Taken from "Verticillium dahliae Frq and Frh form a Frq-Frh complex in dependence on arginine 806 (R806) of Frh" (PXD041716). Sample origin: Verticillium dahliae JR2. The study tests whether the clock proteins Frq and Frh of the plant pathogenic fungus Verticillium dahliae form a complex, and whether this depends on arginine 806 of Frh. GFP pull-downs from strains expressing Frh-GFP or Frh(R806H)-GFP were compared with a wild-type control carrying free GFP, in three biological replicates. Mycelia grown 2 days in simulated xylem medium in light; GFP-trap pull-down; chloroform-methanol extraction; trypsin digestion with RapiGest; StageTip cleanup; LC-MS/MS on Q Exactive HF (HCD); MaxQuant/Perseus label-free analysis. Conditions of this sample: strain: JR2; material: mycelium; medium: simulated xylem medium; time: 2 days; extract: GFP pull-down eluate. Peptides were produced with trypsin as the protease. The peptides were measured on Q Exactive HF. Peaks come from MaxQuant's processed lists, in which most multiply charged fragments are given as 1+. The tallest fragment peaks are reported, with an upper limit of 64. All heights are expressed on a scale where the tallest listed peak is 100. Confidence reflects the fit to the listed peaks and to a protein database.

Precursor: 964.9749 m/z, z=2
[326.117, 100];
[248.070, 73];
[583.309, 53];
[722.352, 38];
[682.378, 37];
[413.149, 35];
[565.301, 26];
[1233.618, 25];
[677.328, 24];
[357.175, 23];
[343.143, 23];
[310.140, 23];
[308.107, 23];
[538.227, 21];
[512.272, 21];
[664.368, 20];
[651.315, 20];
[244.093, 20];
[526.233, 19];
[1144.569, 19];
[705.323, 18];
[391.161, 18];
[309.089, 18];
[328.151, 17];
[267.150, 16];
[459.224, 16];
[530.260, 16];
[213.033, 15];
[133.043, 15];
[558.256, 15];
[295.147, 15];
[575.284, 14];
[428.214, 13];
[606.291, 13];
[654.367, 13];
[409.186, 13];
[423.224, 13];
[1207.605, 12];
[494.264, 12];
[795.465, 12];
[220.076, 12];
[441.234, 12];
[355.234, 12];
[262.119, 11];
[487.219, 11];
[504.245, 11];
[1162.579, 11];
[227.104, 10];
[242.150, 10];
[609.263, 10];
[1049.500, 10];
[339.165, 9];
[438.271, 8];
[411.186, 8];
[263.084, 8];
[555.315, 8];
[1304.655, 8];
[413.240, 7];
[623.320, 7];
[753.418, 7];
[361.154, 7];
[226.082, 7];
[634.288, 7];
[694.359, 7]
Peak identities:
326.12,y2 +C(cam)F
413.15,y3 +S
526.23,y4 +L
1207.61,y11
295.15,b2 +FF
409.19,b3 +N
538.23,b4 +E
651.32,b5 +L
722.35,b6 +A
1049.50,b9 +PET
1162.58,b10 +I
1233.62,b11 +A
1304.66,b12 +A
308.11,y2-H2O
634.29,b5-NH3
705.32,b6-NH3
1144.57,b10-H2O
267.15,a2
623.32,a5
694.36,a6
242.15,internal AAV
310.14,internal PET-H2O
328.15,internal PET
339.17,internal NEL-H2O
343.14,internal LSC(cam)-H2O
355.23,internal IAAV
357.18,internal NEL
361.15,internal LSC(cam)
391.16,internal FNE
428.21,internal NELA
441.23,internal PETI
504.25,internal FNEL
512.27,internal PETIA
583.31,internal PETIAA
133.04,imm C(cam)
Interpretation: FFNELAPETIAAVLSC(cam)F 99%
PTMs: carbamidomethylation on C16
Precursor mass error: -1.9 ppm
Matched intensity: 60%
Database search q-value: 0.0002
Precursor neutral mass: 1927.935 Da
Specificity: one end was not made by the enzyme
Order not shown by the fragments: P7-T9, C16-F17